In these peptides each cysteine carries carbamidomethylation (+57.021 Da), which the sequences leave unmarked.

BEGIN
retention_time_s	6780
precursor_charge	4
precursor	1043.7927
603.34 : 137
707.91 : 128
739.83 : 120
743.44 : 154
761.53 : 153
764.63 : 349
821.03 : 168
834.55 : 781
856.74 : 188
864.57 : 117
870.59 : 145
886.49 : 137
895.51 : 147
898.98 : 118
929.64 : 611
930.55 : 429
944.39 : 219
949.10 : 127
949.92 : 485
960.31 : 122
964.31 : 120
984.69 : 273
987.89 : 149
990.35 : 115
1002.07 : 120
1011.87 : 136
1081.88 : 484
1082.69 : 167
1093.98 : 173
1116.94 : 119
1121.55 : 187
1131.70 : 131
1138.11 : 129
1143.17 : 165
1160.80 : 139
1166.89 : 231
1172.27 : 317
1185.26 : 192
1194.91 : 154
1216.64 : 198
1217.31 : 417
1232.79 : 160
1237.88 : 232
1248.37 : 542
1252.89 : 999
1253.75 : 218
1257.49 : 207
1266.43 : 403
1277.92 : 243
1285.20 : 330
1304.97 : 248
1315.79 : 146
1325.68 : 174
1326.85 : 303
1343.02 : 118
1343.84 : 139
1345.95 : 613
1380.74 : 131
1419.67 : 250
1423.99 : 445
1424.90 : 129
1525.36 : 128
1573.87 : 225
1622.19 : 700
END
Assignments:
y5	603.34
y7	761.53
y9	929.64
y13	1325.68
y15++	834.55
y17++	949.10
y18++	984.69
y21++	1143.17
y22++	1216.64
y23++	1266.43
y28++	1573.87
y31+++	1172.27
y35+++	1315.79
b12++	707.91
b13++	764.63
b14++	821.03
b15++	870.59
b20++	1138.11
b22++	1252.89
b23++	1345.95
b24++	1423.99
b24+++	949.92
b28++	1622.19
b28+++	1081.88
y7-H2O	743.44
y9 isotope	930.55
Suggested sequence: ILDDLSPRDQFNLIVFSTEATQWRPSLVPASAENVNK selected as M+1
Estimated probability: 0.85
Not ruled out: anything else (0.15)
Modified residues: none | Formula: C186H292N50O59 | Theoretical neutral mass: 4170.1386 Da | Matched intensity: 56% | Bonds covered: 16 of 36 | Species: Homo sapiens

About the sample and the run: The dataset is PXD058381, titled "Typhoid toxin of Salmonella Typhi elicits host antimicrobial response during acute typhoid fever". The specimen is from Homo sapiens. The sample: material: blood plasma, immunodepleted of 14 abundant proteins. The protease here was trypsin. MS instrument: LTQ Orbitrap Elite | fragmentation: CID. The fragment scans are low resolution (about ±0.5 m/z).